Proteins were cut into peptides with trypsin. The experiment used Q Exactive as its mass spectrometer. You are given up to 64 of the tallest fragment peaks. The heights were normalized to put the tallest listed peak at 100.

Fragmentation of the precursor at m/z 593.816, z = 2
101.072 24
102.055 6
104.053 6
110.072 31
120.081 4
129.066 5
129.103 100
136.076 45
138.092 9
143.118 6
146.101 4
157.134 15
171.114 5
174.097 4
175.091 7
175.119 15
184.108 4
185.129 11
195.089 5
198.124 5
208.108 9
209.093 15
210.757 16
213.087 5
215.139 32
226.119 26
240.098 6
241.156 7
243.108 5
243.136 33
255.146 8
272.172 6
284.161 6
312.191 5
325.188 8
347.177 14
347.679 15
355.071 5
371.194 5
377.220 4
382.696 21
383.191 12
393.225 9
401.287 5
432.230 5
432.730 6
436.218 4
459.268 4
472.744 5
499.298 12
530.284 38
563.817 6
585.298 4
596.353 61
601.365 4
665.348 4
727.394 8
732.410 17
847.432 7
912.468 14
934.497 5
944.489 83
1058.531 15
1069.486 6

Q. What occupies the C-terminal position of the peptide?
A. R, arginine.

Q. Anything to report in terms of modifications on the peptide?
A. Nope.

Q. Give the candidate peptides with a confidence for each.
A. KNPDMAELIR
Assignment confidence: 99%

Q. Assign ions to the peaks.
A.
* 102.055 = immonium E
* 104.053 = immonium M
* 175.119 = y1
* 226.119 = b2-NH3
* 401.287 = y3
* 472.744 = y8(2+)
* 585.298 = prec-NH3(2+)
* 601.365 = y5
* 732.410 = y6
* 847.432 = y7
* 944.489 = y8
* 1058.531 = y9